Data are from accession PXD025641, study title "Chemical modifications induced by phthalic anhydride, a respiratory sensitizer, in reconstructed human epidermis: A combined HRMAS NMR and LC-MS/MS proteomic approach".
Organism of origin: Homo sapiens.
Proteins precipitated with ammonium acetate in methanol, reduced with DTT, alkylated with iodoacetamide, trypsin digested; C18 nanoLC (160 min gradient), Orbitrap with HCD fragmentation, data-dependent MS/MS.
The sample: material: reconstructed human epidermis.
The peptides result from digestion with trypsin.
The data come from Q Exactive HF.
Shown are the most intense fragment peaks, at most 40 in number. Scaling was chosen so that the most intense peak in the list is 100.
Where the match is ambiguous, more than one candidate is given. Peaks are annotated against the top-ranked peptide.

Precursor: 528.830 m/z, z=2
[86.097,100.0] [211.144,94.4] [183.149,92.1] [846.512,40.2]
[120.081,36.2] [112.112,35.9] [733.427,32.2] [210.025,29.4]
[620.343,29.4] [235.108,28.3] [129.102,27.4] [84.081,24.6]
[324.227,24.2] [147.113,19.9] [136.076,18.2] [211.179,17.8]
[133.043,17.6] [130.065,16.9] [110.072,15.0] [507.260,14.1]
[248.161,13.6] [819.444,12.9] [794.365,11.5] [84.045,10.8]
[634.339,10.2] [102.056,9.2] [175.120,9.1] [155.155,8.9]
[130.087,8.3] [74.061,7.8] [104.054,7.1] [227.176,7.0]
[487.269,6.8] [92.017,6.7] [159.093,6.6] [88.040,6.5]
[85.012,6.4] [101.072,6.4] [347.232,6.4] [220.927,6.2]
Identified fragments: 86.097 L/I immonium; 211.144 b_2; 183.149 a_2; 846.512 y_7; 112.112 a_1; 733.427 y_6; 620.343 y_5; 129.102 y_1-H2O; 84.081 K-NH3 immonium; 324.227 b_3; 147.113 y_1; 133.043 C(cam) immonium; 507.260 y_4; 248.161 y_2; 130.087 y_1-NH3; 74.061 T immonium; 227.176 int(LI); 347.232 y_3
Peptide matches:
- (+26.02)-LALILC(+57.02)VTK, 0.85
Modified residues: an acetaldehyde adduct on the N-terminus and carbamidomethylation on C6
Theoretical neutral mass: 1055.6413 Da
Explained intensity: 67%
Bond coverage: 7 of 8
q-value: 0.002
Residues whose order the peaks leave open: L1-A2